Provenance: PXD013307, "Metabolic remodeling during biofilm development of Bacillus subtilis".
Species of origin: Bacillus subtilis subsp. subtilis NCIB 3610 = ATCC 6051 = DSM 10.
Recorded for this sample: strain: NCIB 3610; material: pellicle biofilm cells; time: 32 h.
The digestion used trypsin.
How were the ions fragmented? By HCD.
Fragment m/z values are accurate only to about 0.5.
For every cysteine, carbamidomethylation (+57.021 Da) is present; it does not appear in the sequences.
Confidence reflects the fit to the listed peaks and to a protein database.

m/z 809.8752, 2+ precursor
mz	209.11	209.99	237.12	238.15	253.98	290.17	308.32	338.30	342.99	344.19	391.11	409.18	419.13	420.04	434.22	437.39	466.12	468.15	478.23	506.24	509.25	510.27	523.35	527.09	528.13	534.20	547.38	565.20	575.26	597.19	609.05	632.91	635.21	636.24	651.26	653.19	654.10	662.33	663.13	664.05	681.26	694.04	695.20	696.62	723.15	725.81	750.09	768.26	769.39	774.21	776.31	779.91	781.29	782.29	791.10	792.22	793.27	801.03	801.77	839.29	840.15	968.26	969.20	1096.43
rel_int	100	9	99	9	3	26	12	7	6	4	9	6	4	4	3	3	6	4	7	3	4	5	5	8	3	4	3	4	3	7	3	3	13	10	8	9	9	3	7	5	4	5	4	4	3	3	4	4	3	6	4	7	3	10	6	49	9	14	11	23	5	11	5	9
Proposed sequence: HVATNQEGGQMQYR
Estimated probability: 99%
Mods: none
Monoisotopic mass: 1617.7318 Da
Matched intensity: 55%
Bonds covered: 8 of 13
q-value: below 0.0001
Protein: Catalase X (katX, P94377)
Position in protein: 394-407
Organism: Bacillus subtilis
Residues the ladder does not order: H1-V2, A3-T4, G9-Q10, Q12-R14
Matched peaks:
a2: 209.11
b2: 237.12
b3-H2O: 290.17
b4-H2O: 391.11
b4: 409.18
y3: 466.12
b5-NH3: 506.24
y4: 597.19
b6: 651.26
y6: 782.29
parent-H2O^2+: 801.03
parent-NH3^2+: 801.77
y7: 839.29
y7 13C: 840.15
y8: 968.26
y8 13C: 969.20
y9: 1096.43